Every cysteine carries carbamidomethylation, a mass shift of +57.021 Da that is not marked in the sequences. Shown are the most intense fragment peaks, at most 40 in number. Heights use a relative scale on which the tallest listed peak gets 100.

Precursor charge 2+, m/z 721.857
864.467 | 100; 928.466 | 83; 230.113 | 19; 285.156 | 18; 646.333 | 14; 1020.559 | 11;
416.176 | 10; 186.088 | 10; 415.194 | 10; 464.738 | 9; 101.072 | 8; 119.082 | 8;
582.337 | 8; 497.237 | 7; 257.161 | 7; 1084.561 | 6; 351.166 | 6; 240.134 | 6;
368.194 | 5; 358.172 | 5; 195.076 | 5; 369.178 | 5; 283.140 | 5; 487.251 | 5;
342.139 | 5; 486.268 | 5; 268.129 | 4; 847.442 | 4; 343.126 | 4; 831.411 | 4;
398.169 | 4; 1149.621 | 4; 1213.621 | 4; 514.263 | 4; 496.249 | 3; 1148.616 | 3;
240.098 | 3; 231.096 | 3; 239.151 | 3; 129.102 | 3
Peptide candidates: {"TQQGVPGQPM(ox)NLR picked at isotope +1": "likely, 75%", "TQQ(deam)GVPGQPM(ox)NLR": "unlikely, 10%"}
Neutral mass: 1441.699 Da (M+1 peak)
Annotation for the first candidate: [(101.072, "Q immonium"), (230.113, "b2"), (283.140, "int PGQ"), (285.156, "int QGV"), (358.172, "b3"), (398.169, "b4-NH3"), (415.194, "b4"), (464.738, "y8^2"), (486.268, "a5"), (496.249, "b5-H2O"), (497.237, "b5-NH3"), (514.263, "b5"), (582.337, "y5-CH4SO"), (646.333, "y5"), (831.411, "y7"), (864.467, "y8-CH4SO"), (928.466, "y8"), (1020.559, "y10-CH4SO"), (1084.561, "y10"), (1148.616, "y11-CH4SO"), (1149.621, "y11-CH4SO iso1")]

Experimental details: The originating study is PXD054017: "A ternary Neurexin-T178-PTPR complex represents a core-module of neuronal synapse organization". The study covers Mus musculus and Rattus norvegicus. For digestion, trypsin was used.